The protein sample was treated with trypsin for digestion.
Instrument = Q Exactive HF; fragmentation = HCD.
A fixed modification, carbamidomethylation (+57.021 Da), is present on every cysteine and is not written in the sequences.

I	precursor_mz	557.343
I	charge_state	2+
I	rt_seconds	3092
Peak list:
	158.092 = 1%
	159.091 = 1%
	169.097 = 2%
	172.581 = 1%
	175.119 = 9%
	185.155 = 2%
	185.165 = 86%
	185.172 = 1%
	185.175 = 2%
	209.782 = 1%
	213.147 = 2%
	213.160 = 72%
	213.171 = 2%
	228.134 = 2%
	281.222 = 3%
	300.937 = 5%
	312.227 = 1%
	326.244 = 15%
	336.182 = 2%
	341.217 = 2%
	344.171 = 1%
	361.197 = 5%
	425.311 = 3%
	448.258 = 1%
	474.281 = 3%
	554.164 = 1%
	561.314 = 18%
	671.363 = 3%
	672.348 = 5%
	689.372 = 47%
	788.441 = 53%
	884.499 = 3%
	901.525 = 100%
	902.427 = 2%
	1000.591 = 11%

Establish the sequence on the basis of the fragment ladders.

With m/z 557.343 and charge 2+, the precursor has a neutral mass of 1112.671 Da.

Stepping through the y ions from the C-terminus, beginning from water plus a proton (19.018):
y1 175.119: +156.101 = R
y2 361.197: +186.078 = W
y3 474.281: +113.084 = L/I
y4 561.314: +87.033 = S
y5 689.372: +128.058 = Q
y6 788.441: +99.069 = V
y7 901.525: +113.084 = L/I
y8 1000.591: +99.066 = V
Remaining mass between the last y ion and MH+: 113.09 = L/I

Reading the b ions from the N-terminus, with a proton (1.007) as the start:
b2 213.160: +212.153 = a mass that would fit L/I + V
b3 326.244: +113.084 = L/I
b4 425.311: +99.067 = V

Matched peptide: IVIVQSLWR. Calculated mass: 1112.671 Da. Caveat: nothing in these steps tells L from I.

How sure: 99%
Peak identities:
mz,ion
901.53,y7
185.17,a2
213.16,b2
788.44,y6
689.37,y5
561.31,y4
326.24,b3
1000.59,y8
175.12,y1
361.20,y2
672.35,y5-NH3
474.28,y3
884.50,y7-NH3
671.36,y5-H2O
425.31,b4
341.22,IVQ internal
228.13,VQ internal
336.18,y5-H2O²⁺
159.09,imm. W
312.23,VIV internal
344.17,y2-NH3
158.09,y1-NH3